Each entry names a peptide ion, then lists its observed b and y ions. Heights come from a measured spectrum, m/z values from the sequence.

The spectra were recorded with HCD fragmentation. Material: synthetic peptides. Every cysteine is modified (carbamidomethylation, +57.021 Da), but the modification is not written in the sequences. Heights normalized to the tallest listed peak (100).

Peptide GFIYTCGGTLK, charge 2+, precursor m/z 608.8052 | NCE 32
(147.113,4) [y1]
(205.097,35) [b2]
(260.197,4) [y2]
(318.181,15) [b3]
(361.245,4) [y3]
(368.687,1) [y7²⁺]
(418.266,3) [y4]
(450.218,2) [y8²⁺]
(475.287,13) [y5]
(635.318,27) [y6]
(736.366,68) [y7]
(899.429,100) [y8]
(1012.513,20) [y9]

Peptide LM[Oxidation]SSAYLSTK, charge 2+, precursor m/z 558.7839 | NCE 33
(147.113,34) [y1]
(248.160,15) [y2]
(261.127,18) [b2]
(335.193,37) [y3]
(348.159,4) [b3]
(448.277,20) [y4]
(502.242,4) [y9²⁺]
(611.340,21) [y5]
(682.377,15) [y6]
(769.409,21) [y7]
(856.441,100) [y8]
(1003.477,11) [y9]

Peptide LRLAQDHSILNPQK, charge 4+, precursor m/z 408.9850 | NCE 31
(147.113,8) [y1]
(186.616,22) [y3²⁺]
(270.192,2) [b2]
(275.171,6) [y2]
(372.224,36) [y3]
(383.277,2) [b3]
(417.733,35) [b7²⁺]
(454.314,3) [b4]
(461.249,100) [b8²⁺]
(486.267,7) [y4]
(517.791,25) [b9²⁺]
(574.333,11) [b10²⁺]
(582.372,3) [b5]
(631.354,3) [b11²⁺]
(697.399,14) [b6]
(834.458,3) [b7]
(921.490,3) [b8]

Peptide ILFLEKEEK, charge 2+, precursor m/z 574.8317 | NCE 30
(147.113,6) [y1]
(227.175,44) [b2]
(276.155,10) [y2]
(374.244,10) [b3]
(388.213,2) [y6²⁺]
(405.198,4) [y3]
(461.748,45) [y7²⁺]
(487.328,1) [b4]
(518.290,32) [y8²⁺]
(533.293,10) [y4]
(616.370,1) [b5]
(662.336,21) [y5]
(775.420,34) [y6]
(873.508,6) [b7]
(922.488,100) [y7]
(1002.551,3) [b8]
(1035.572,16) [y8]